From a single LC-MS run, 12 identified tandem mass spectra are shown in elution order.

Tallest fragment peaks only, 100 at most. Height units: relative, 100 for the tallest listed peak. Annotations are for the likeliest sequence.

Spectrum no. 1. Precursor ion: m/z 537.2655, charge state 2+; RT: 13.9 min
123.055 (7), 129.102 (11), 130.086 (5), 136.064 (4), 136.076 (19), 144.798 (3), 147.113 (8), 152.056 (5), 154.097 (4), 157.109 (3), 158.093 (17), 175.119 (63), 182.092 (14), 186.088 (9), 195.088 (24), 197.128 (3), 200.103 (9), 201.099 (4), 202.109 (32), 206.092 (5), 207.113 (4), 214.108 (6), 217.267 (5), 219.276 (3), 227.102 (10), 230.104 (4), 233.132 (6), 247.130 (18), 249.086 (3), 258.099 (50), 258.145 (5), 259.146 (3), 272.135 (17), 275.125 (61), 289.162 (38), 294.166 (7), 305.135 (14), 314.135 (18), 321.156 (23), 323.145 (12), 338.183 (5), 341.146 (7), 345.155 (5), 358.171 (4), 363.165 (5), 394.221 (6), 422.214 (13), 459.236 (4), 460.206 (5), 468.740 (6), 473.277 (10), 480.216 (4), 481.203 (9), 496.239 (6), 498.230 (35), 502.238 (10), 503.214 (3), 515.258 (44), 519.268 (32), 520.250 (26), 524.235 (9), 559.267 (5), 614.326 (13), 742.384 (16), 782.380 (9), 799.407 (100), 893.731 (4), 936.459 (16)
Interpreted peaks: y1 +R (175.119), y2 +N (289.162), y4 +PE (515.258), y5 +V (614.326), y6 +Q (742.384), y7 +G (799.407), y8 +H (936.459), y8(2+) (468.740), b2 +HH (275.125), b4 +GQ (460.206), y1-18 (157.109), y1-17 (158.093), y2-17 (272.135), y4-17 (498.230), y7-17 (782.380), b3-18 (314.135), a2 (247.130), GQ internal (186.088), HG internal (195.088), VP internal (197.128), PE internal (227.102), HGQ internal (323.145), PEN internal (341.146), HGQV internal (422.214)
Peptide matches:
* HHGQVPENR [very high]
Taxon: Proteus mirabilis

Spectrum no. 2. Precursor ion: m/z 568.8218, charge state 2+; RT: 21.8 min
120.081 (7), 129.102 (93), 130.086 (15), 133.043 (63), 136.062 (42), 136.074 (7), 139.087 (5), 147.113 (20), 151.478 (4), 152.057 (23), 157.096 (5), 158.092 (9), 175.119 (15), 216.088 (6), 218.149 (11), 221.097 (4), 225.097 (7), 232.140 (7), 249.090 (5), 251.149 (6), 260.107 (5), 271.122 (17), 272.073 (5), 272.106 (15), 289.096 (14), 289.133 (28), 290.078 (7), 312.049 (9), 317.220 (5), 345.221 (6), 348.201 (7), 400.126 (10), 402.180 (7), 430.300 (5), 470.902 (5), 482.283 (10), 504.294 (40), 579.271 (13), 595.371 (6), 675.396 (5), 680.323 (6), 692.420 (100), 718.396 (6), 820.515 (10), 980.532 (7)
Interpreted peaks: y1 +R (175.119), y2 +G (232.140), y3 +L (345.221), y4 +H (482.283), y5 +I (595.371), y6 +P (692.420), y7 +K (820.515), y8 +C(cam) (980.532), b2 +GV (157.096), y1-17 (158.092), y6-17 (675.396), b2-18 (139.087), a2 (129.102), a3 (289.133), IH internal (251.149), VC(cam) internal (260.107), PIH internal (348.201), Imm-C(cam) (133.043)
Peptide matches:
* GVC(cam)KPIHLGR [very high]
Taxon: Proteus mirabilis

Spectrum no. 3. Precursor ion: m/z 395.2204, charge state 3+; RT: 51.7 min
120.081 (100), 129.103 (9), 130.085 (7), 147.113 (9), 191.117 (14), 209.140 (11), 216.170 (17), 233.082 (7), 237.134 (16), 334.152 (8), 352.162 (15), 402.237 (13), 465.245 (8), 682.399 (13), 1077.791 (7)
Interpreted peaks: y1 +K (147.113), y4 +PSA (402.237), b2 +HV (237.134), b3 +D (352.162), b4 +I (465.245), y1-18 (129.103), y1-17 (130.085), b3-18 (334.152), a2 (209.140), Imm-F (120.081)
Peptide matches:
* HVDIVFAPSAK [very high]
Taxon: Proteus mirabilis

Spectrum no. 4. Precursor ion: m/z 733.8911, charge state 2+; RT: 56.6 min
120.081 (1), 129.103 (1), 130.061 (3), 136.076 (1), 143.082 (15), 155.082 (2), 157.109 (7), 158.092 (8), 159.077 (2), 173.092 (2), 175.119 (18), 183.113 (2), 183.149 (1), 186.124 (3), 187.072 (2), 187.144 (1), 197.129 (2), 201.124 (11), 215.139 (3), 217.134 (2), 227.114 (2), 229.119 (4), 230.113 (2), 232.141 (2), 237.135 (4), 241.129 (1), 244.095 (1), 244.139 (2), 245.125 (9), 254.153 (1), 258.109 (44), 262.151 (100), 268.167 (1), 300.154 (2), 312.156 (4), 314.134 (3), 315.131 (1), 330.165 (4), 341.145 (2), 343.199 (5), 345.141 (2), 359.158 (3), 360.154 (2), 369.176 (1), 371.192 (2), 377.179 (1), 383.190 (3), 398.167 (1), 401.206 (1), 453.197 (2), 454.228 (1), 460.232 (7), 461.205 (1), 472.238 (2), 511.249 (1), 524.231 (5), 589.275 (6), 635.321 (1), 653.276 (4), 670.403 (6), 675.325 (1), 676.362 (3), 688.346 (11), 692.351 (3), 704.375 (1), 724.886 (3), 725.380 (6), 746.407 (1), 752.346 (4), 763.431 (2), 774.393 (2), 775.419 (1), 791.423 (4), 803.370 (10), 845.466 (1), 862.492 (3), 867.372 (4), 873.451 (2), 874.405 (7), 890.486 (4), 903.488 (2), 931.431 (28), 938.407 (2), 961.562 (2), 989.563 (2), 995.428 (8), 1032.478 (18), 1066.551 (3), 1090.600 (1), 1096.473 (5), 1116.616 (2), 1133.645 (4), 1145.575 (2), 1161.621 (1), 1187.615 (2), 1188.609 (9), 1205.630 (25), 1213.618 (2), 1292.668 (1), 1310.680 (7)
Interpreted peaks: y1 +R (175.119), y2 +S (262.151), y3 +D (377.179), y6 +VVT (676.362), y8 +QV (903.488), y9 +Y (1066.551), y10 +F (1213.618), y11 +P (1310.680), b5 (692.351), b6 +V (791.423), b7 +V (890.486), b8 +V (989.563), b9 +T (1090.600), b10 +D (1205.630), b11 +S (1292.668), y1-18 (157.109), y1-17 (158.092), y2-18 (244.139), y2-17 (245.125), y3-17 (360.154), y4-17 (461.205), b2-17 (237.135), b5-17 (675.325), b6-17 (774.393), b7-17 (873.451), b10-18 (1187.615), b10-17 (1188.609), a7 (862.492), a8 (961.562), parent-18(2+) (724.886), parent-17(2+) (725.380), VT-18 internal (183.113), VT internal (201.124), PFYQV internal (635.321), Imm-F (120.081), Imm-Y (136.076)
Peptide matches:
* RPFYQVVVTDSR [very high]
Taxon: Proteus mirabilis
Apparently also in the isolation window: AADLTGADVEAM(ox)MR/2 at m/z 733.83, with b2 (143.082), b3 (258.109), b4 (371.192), y3 (453.197), b5 (472.238), y4 (524.231), y5 (653.276), y6 (752.346), y7 (867.372), y8 (938.407), y9 (995.428), y10 (1096.473)

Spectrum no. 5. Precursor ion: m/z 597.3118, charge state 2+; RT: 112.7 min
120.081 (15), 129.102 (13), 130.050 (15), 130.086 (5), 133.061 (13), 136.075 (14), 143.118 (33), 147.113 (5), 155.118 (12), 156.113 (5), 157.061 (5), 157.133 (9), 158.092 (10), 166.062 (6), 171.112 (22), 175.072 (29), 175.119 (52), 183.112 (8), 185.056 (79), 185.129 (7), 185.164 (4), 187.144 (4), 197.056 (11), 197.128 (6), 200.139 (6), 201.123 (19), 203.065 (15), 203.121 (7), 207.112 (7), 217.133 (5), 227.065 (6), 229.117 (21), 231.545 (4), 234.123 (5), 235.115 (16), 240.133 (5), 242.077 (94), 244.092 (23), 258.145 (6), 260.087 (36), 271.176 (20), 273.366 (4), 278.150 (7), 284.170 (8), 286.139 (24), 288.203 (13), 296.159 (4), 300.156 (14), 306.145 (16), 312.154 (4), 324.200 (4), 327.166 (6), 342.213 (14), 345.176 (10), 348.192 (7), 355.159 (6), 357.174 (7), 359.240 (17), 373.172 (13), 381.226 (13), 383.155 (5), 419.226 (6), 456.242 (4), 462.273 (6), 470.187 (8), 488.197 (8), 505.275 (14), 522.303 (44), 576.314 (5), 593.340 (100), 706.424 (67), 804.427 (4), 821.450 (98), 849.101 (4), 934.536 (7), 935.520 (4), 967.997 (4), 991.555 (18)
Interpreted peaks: y1 +R (175.119), y2 +L (288.203), y3 +A (359.240), y4 +Y (522.303), y5 +A (593.340), y6 +I (706.424), y7 +D (821.450), y8 +L (934.536), y9 +G (991.555), b2 +DS (203.065), b3 +G (260.087), b4 +L (373.172), b5 +D (488.197), y1-17 (158.092), y2-17 (271.176), y3-17 (342.213), y4-17 (505.275), y5-17 (576.314), y7-17 (804.427), b2-18 (185.056), b3-18 (242.077), b4-18 (355.159), b5-18 (470.187), a2 (175.072), a4 (345.176), GL-28 internal (143.118), IA-28 internal (157.133), GL internal (171.112), IA internal (185.129), LD-28 internal (201.123), LD internal (229.117), SGL-18 internal (240.133), SGL internal (258.145), GLD internal (286.139), DIA internal (300.156), AYA internal (306.145), IAY internal (348.192), IAYA internal (419.226), Imm-Y (136.075)
Peptide matches:
* DSGLDIAYALR [very high]
Taxon: Proteus mirabilis

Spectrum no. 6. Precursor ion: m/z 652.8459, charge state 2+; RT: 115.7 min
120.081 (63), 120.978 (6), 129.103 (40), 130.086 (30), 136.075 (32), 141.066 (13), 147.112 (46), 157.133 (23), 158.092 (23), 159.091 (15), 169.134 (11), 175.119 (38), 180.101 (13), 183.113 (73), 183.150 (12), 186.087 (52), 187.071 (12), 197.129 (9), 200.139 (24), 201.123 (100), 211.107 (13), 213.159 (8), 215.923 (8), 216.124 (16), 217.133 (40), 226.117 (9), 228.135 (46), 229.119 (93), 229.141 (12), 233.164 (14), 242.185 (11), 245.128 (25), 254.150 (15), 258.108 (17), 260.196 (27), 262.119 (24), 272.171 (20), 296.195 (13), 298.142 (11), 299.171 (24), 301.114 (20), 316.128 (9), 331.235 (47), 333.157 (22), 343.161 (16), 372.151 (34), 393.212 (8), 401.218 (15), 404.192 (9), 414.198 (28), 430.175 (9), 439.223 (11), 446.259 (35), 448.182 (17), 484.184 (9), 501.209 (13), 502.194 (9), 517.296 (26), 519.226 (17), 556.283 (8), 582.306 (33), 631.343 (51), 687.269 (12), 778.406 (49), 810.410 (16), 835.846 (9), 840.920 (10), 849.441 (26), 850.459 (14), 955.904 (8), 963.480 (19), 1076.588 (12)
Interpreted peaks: y1 +K (147.112), y2 +L (260.196), y3 +A (331.235), y4 +D (446.259), y5 +A (517.296), y6 +N (631.343), y7 +F (778.406), y8 +A (849.441), y9 +N (963.480), y10 +L (1076.588), b2 +LD (229.119), y1-18 (129.103), y1-17 (130.086), y2-18 (242.185), b2-18 (211.107), b4-17 (439.223), a2 (201.123), ADA internal (258.108), LNA internal (299.171), NAD internal (301.114), NAF internal (333.157), DLN internal (343.161), NADA internal (372.151), AFNA internal (404.192), DLNA internal (414.198), FNAD internal (448.182), Imm-F (120.081)
Peptide matches:
* LDLNAFNADALK [very high]
Taxon: Proteus mirabilis

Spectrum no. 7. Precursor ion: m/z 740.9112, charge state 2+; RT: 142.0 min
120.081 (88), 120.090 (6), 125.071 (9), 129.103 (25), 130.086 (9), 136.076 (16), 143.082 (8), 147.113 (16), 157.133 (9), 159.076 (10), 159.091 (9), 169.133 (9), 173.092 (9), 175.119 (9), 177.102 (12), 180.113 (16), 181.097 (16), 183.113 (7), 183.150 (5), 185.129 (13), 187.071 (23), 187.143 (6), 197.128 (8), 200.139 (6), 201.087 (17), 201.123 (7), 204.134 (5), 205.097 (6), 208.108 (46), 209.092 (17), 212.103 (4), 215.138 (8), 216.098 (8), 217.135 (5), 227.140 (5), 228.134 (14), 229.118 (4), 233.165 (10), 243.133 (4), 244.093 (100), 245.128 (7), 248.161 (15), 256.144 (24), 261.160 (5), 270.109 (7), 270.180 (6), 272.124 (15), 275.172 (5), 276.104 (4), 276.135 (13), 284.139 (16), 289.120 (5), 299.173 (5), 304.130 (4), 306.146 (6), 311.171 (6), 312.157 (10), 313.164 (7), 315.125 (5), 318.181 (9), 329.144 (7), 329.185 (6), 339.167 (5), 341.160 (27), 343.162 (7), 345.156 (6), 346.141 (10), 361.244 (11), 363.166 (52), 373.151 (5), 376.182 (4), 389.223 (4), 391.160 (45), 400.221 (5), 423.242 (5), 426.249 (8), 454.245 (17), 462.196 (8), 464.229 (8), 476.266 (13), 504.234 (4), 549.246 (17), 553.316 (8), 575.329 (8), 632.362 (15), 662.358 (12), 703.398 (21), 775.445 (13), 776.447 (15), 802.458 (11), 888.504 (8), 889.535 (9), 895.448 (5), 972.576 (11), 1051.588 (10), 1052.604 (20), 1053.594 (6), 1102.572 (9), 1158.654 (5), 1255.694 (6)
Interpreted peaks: y1 +K (147.113), y2 +T (248.161), y3 +L (361.244), y4 +D (476.266), y5 +V (575.329), y6 +G (632.362), y7 +A (703.398), y8 +V (802.458), y10 +GL (972.576), y11 +W (1158.654), y12 +P (1255.694), y1-18 (129.103), y1-17 (130.086), b2-18 (208.108), b2-17 (209.092), b3-17 (306.146), b5-17 (549.246), b11-18 (1102.572), Imm-W (159.091)
Peptide matches:
* QPPWGLVAGVDLTK [very high]
Taxon: Proteus mirabilis

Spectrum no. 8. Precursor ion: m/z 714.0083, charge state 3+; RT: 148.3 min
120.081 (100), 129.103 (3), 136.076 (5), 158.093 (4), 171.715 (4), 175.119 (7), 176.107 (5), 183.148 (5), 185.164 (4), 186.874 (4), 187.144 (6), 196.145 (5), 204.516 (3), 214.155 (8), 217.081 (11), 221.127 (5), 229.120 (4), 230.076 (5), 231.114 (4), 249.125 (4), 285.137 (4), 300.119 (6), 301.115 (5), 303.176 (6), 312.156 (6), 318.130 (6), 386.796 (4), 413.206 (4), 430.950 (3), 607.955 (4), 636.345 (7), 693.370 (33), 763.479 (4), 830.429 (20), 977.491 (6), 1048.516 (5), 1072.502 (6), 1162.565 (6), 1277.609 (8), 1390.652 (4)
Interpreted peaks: y1 +R (175.119), y3 +AG (303.176), y6 +GYI (636.345), y7 +G (693.370), y8 +H (830.429), y9 +F (977.491), y10 +A (1048.516), y11 +N (1162.565), y12 +D (1277.609), y1-17 (158.093), TD internal (217.081), FT-28 internal (221.127), ID internal (229.120), DN internal (230.076), FT-18 internal (231.114), FT internal (249.125), TDT-18 internal (300.119), DNA internal (301.115), TDT internal (318.130), Imm-F (120.081), Imm-Y (136.076)
Peptide matches:
* GDFTDTIIDNAFHGGYIAGR [high]
Taxon: Proteus mirabilis

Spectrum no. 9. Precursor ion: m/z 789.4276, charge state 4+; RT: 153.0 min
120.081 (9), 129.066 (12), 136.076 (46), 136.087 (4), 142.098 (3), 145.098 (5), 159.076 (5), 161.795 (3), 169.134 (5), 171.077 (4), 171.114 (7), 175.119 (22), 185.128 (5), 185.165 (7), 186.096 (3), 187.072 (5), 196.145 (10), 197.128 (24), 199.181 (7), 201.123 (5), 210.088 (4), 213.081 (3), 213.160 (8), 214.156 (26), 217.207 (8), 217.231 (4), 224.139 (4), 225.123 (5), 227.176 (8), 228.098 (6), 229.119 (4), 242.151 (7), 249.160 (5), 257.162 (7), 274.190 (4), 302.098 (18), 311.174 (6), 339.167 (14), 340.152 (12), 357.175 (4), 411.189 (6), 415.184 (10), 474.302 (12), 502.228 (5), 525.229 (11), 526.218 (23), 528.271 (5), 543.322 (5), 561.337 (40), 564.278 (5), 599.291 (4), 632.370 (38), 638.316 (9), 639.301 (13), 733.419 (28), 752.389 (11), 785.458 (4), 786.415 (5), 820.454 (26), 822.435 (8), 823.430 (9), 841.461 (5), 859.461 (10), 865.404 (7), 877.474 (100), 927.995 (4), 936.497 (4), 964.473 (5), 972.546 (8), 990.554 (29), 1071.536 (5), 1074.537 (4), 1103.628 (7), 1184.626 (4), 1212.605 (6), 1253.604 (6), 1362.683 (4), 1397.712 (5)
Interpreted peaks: y1 +R (175.119), y2 +V (274.190), y4 +SI (474.302), y5 +S (561.337), y6 +A (632.370), y7 +T (733.419), y8 +S (820.454), y9 +G (877.474), y10 +L (990.554), y11 +L (1103.628), b2 +QI (242.151), b3 +D (357.175), y2-17 (257.162), y5-18 (543.322), y9-18 (859.461), y10-18 (972.546), y23-18(2+) (1184.626), b2-18 (224.139), b2-17 (225.123), b3-18 (339.167), b3-17 (340.152), b4-17 (411.189), b5-18 (525.229), b5-17 (526.218), b6-18 (638.316), b6-17 (639.301), b7-17 (752.389), b8-18 (822.435), b8-17 (823.430), b9-17 (936.497), b20-17(2+) (1074.537), a2 (214.156), AS internal (159.076), LG internal (171.114), IA internal (185.128), IV-28 internal (185.165), DA internal (187.072), LI-28 internal (199.181), SI internal (201.123), IV internal (213.160), LI internal (227.176), ID internal (229.119), DAD internal (302.098), PNV internal (311.174), IDAD internal (415.184), Imm-Y (136.076)
Peptide matches:
* QIDADLIAIASHRPNVSSYLLGSTASSIVR [high]
Taxon: Proteus mirabilis

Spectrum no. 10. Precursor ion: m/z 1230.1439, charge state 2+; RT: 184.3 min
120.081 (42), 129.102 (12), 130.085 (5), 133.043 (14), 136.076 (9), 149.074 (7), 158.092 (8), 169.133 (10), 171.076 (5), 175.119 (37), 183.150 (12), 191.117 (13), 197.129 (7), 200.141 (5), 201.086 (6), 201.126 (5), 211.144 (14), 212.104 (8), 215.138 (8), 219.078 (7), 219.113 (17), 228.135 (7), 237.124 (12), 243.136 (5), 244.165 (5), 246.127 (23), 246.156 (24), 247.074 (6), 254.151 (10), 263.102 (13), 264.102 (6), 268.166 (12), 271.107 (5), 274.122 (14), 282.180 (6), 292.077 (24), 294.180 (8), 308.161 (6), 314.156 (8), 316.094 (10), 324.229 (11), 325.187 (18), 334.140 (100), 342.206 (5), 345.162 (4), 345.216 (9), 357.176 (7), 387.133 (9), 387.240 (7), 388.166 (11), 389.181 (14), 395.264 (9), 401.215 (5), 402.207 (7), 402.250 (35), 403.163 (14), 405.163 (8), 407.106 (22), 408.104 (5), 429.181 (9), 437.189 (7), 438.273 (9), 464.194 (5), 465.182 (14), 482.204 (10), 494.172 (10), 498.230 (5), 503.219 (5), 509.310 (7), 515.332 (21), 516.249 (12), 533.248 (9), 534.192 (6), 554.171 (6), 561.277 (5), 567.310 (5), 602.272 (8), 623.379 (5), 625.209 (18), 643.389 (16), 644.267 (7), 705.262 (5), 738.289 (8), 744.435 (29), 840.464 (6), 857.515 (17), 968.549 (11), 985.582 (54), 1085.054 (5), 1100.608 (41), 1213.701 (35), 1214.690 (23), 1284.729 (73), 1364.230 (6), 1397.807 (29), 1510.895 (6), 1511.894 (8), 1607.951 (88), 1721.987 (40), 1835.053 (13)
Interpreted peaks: y1 +R (175.119), y2 +A (246.156), y4 +GV (402.250), y5 +L (515.332), y6 +Q (643.389), y7 +T (744.435), y8 +L (857.515), y9 +Q (985.582), y10 +D (1100.608), y11 +L (1213.701), y12 +A (1284.729), y13 +L (1397.807), y14 +L (1510.895), y15 +P (1607.951), y16 +N (1721.987), y17 +I (1835.053), b2 +AF (219.113), b3 +D (334.140), b4 +M (465.182), b5 +C(cam) (625.209), b6 +I (738.289), y1-17 (158.092), y9-17 (968.549), a2 (191.117), a4 (437.189), PL-28 internal (183.150), LT-18 internal (197.129), IN-28 internal (200.141), PL internal (211.144), NP internal (212.104), LT internal (215.138), DM-28 internal (219.078), IN internal (228.135), C(cam)I-28 internal (246.127), DM internal (247.074), FD internal (263.102), C(cam)I internal (274.122), MC(cam) internal (292.077), PLL internal (324.229), INP internal (325.187), LDQ internal (357.176), C(cam)IN internal (388.166), PLLA internal (395.264), MC(cam)I internal (405.163), DMC(cam) internal (407.106), INPL internal (438.273), FDMC(cam) internal (554.171), PLLALD internal (623.379), Imm-F (120.081), Imm-C(cam) (133.043), y14 13C (1511.894)
Peptide matches:
* AFDMC(cam)INPLLALDQLTQLGVAR [very high]
Taxon: Proteus mirabilis

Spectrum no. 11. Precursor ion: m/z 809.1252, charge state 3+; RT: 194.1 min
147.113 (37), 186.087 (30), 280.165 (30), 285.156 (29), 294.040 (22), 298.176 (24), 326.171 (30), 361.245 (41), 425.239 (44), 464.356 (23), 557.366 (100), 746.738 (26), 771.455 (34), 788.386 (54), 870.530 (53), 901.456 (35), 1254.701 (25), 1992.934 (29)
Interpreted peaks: y1 +K (147.113), y3 +TL (361.245), y5 +PV (557.366), y7 +DV (771.455), y8 +V (870.530), b7 (788.386), NA internal (186.087), PVT-18 internal (280.165), VNA internal (285.156), PVT internal (298.176), PDL internal (326.171), PDLV internal (425.239)
Peptide matches:
* YPDLVAEILSAVVNAVDVPVTLK [high]
Taxon: Proteus mirabilis

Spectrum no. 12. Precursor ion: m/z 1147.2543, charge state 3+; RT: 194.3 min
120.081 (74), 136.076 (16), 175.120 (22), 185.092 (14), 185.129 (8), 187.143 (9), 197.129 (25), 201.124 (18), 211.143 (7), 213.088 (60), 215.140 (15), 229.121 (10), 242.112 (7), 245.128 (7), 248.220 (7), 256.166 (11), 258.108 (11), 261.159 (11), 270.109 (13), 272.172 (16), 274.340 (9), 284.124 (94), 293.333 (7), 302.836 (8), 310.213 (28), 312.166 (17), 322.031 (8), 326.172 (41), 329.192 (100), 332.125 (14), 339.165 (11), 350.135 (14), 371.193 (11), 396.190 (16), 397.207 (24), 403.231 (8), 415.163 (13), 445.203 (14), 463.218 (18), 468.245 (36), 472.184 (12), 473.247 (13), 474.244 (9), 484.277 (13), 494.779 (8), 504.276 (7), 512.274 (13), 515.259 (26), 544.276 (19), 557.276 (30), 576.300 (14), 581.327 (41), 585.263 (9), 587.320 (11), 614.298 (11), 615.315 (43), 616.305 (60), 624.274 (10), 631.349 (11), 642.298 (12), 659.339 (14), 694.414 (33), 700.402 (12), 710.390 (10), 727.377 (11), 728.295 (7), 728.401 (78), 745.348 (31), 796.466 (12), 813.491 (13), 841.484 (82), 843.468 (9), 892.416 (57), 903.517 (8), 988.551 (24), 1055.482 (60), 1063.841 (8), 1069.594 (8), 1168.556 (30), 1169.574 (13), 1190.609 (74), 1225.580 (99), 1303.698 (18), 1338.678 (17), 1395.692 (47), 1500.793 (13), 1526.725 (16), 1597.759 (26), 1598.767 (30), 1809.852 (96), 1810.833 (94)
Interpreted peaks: y1 +R (175.120), y2 +P (272.172), y3 +G (329.192), y5 +GE (515.259), y6 +T (616.305), y7 +E (745.348), y8 +F (892.416), y9 +Y (1055.482), y10 +L (1168.556), y11 +G (1225.580), y12 +L (1338.678), y13 +G (1395.692), y14 +M (1526.725), y15 +A (1597.759), y17 +PD (1809.852), b2 +FP (245.128), b5 +LDA (544.276), b6 +A (615.315), b7 +I (728.401), b8 +L (841.484), b9 +F (988.551), b11 +SD (1190.609), b12 +I (1303.698), y3-17 (312.166), b7-18 (710.390), a6 (587.320), a7 (700.402), a8 (813.491), PD-28 internal (185.092), AI internal (185.129), LT-28 internal (187.143), LT-18 internal (197.129), LD-28 internal (201.124), PL internal (211.143), PD internal (213.088), LT internal (215.140), LD internal (229.121), AAI internal (256.166), DAA internal (258.108), LF internal (261.159), PDA internal (284.124), PLD internal (326.172), FSD-18 internal (332.125), FSD internal (350.135), LDAA internal (371.193), PLDA internal (397.207), PDAM internal (415.163), LFSD internal (463.218), PLDAA internal (468.245), PDAMG internal (472.184), PLDAAI internal (581.327), Imm-F (120.081), Imm-Y (136.076), y15 13C (1598.767)
Peptide matches:
* FPLDAAILFSDILTIPDAMGLGLYFETGEGPR [very high]
Taxon: Proteus mirabilis

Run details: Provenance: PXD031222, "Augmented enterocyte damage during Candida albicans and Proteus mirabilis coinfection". The study's record names Candida albicans and Proteus mirabilis HI4320. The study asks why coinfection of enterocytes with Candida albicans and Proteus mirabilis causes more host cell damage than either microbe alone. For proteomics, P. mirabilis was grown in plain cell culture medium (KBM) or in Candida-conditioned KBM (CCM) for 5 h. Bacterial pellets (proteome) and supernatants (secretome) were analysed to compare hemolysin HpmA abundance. Protease: trypsin. Instrument used: Q Exactive HF.